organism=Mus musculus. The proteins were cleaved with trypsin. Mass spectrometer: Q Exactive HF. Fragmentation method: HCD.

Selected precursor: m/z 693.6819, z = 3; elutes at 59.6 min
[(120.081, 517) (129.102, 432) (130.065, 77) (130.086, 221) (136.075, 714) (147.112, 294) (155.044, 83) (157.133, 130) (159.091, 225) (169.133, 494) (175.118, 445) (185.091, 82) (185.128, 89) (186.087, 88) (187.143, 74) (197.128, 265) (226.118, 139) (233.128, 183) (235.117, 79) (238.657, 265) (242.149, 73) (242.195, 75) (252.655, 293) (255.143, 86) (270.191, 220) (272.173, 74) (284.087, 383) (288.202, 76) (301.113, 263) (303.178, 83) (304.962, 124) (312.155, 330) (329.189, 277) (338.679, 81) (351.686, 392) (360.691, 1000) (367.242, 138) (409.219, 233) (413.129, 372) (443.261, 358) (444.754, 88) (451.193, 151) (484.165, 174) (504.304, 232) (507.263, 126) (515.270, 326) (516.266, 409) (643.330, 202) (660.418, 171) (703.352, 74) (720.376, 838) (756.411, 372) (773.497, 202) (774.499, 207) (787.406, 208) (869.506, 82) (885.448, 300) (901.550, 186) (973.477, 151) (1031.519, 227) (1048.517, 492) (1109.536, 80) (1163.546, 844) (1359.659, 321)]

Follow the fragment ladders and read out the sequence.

The precursor, m/z 693.6819 with charge state 3+, has neutral mass 2078.024 Da.

y-ion series, C-terminus onward, starting at 19.018 (water plus a proton):
y1 175.118: +156.100 = R
y2 272.173: +97.055 = P
y3 329.189: +57.016 = G
y4 515.270: +186.081 = W
y5 643.330: +128.060 = Q
y6 756.411: +113.081 = L/I
y7 885.448: +129.037 = E
y8 1048.517: +163.069 = Y
y9 1163.546: +115.029 = D
y11 1359.659: +196.113 = maybe P + V; order not shown
Delta (MH+ - last y): 719.37 = unidentified residues

With a proton (1.007) as the starting point, the b ladder from the N-terminus reads:
b2 270.191: +269.184 = maybe L/I + R; order not shown
b3 367.242: +97.051 = P
b4 504.304: +137.062 = H
b6 720.376: +216.072 = maybe D + T, or E + S; order not shown
b? 1031.519: +311.143 = unidentified residues

Sequence with mass gaps: <269.184>PH<216.072><196.113>DYELQWGPR. L stands for leucine or isoleucine, which have the same mass.

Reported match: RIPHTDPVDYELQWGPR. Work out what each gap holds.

269.184 Da is RI, whose residues add up to 269.185.
216.072 Da is TD, whose residues add up to 216.075.
196.113 Da is PV, whose residues add up to 196.121.
Whole peptide: calculated 2078.033 Da, measured 2078.024.

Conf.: almost certain, 99%
Identified fragments: 175.118 = y1+; 272.173 = y2+; 329.189 = y3+; 515.270 = y4+; 643.330 = y5+; 756.411 = y6+; 885.448 = y7+; 1048.517 = y8+; 1163.546 = y9+; 1359.659 = y11+; 270.191 = b2+; 367.242 = b3+; 504.304 = b4+; 252.655 = b4++; 303.178 = b5++; 720.376 = b6+; 360.691 = b6++; 409.219 = b7++; 1031.519 = b9+; 516.266 = b9++; 255.143 = y2-NH3+; 703.352 = b6-NH3+; 351.686 = b6-H2O++; 507.263 = b9-H2O++; 242.195 = a2+; 169.133 = int PV-CO; 197.128 = int PV; 235.117 = int PH; 242.149 = int LQ; 312.155 = int DPV; 451.193 = int PHTD; 136.075 = Imm-Y; 159.091 = Imm-W